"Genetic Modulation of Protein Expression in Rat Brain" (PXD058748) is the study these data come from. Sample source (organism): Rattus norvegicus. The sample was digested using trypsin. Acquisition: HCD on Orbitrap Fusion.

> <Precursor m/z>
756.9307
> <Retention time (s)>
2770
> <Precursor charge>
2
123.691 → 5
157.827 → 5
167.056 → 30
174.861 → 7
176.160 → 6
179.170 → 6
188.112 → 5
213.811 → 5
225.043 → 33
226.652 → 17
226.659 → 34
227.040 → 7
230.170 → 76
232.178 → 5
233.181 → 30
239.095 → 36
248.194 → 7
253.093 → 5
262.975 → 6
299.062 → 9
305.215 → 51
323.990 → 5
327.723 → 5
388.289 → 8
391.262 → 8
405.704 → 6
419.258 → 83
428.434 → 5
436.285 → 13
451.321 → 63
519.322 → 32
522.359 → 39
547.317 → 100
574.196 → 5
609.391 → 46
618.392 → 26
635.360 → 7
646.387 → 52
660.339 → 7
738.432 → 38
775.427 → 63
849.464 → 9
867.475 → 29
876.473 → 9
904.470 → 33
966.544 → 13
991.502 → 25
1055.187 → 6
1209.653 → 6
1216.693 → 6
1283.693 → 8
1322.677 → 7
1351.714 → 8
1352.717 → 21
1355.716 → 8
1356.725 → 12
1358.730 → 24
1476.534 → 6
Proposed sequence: [+304.2071]-NQVEESAK[+304.2071]
Reliability: firm, 99%
Other candidates: -
Bond coverage: 7 of 7
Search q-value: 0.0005
Protein: Sarcolemmal membrane-associated protein (Slmap, P0C219)
Position in protein: 563-570
Protein's organism: Rattus norvegicus
Observed mass: 1511.847 Da
Residues the ladder does not order: none
Matched peaks: y1 (451.321), y2 (522.359), y3 (609.391), y4 (738.432), y5 (867.475), y6 (966.544), b1 (419.258), b2 (547.317), b3 (646.387), b4 (775.427), b5 (904.470), b6 (991.502), y5-H2O (849.464), a1 (391.262), a2 (519.322), a3 (618.392), a5 (876.473), tag ion (305.215)